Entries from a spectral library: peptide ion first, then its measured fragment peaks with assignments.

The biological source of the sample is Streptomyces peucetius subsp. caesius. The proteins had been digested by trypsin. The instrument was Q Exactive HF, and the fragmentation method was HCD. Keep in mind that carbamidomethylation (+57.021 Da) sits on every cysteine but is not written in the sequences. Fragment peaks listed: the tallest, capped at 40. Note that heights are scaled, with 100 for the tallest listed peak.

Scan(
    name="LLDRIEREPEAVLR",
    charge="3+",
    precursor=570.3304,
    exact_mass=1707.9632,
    peaks=[(120.081, 21.3), (129.102, 34.5), (136.076, 33.3), (143.118, 23.2), (157.134, 13.6), (158.092, 20.0, "y1-17"), (175.119, 100.0, "y1"), (185.128, 13.0), (199.108, 10.3), (199.181, 38.6, "a2"), (271.176, 13.7, "y2-17"), (272.172, 21.3), (288.205, 16.6, "y2"), (342.703, 12.0, "y6^2+"), (448.767, 15.7, "b7^2+"), (456.598, 32.9, "y11^3+"), (458.309, 25.8, "y4"), (485.279, 13.8, "y8^2+"), (499.297, 19.6), (513.292, 18.3, "b8^2+"), (529.305, 16.5), (564.656, 9.8, "p-17^3+"), (586.369, 16.0), (587.352, 11.3, "y5"), (606.333, 13.8, "y10^2+"), (626.342, 17.2, "b10^2+"), (661.856, 20.8, "b11^2+"), (684.405, 45.3, "y6"), (697.395, 22.2), (711.396, 18.5, "b12^2+"), (733.393, 30.1, "y12-17^2+"), (740.431, 9.5, "b6"), (753.929, 9.9), (767.927, 14.9, "b13^2+"), (777.439, 9.5), (789.935, 21.5, "y13-17^2+"), (790.436, 25.0, "y13-17^2+ isotope"), (813.472, 14.0), (855.423, 9.7), (928.441, 11.3)]
)
Assignment confidence: high

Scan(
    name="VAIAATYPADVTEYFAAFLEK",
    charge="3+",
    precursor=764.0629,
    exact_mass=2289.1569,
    peaks=[(169.097, 20.5, "int PA"), (171.113, 54.4, "b2"), (185.128, 27.7, "int AI"), (197.128, 15.8), (203.103, 23.2, "int TE-28"), (219.112, 28.6, "int FA"), (226.119, 20.3), (231.098, 33.9, "int TE"), (239.175, 15.4), (242.150, 20.3), (256.165, 26.3, "int AIA"), (258.145, 41.0, "y2-18"), (261.160, 15.0, "int FL"), (265.118, 16.1, "int TY"), (276.157, 31.3, "y2"), (283.144, 16.5), (284.124, 100.0, "int PAD"), (284.197, 38.4, "b3"), (290.151, 38.0, "int FAA"), (313.187, 31.7), (355.194, 21.5), (383.191, 36.4, "int PADV"), (389.183, 15.8), (389.239, 45.4, "y3"), (417.212, 17.4), (466.232, 31.2), (488.252, 18.7), (509.310, 32.1, "b6-18"), (536.310, 58.9, "y4"), (559.286, 21.0, "y9^2+"), (601.341, 20.4), (607.349, 45.0, "y5"), (672.375, 32.4, "b7-18"), (673.370, 15.4), (678.384, 88.8, "y6"), (690.375, 15.4, "b7"), (825.452, 78.2, "y7"), (988.519, 71.0, "y8"), (1117.558, 35.7, "y9"), (1218.608, 41.0, "y10")]
)
Assignment confidence: high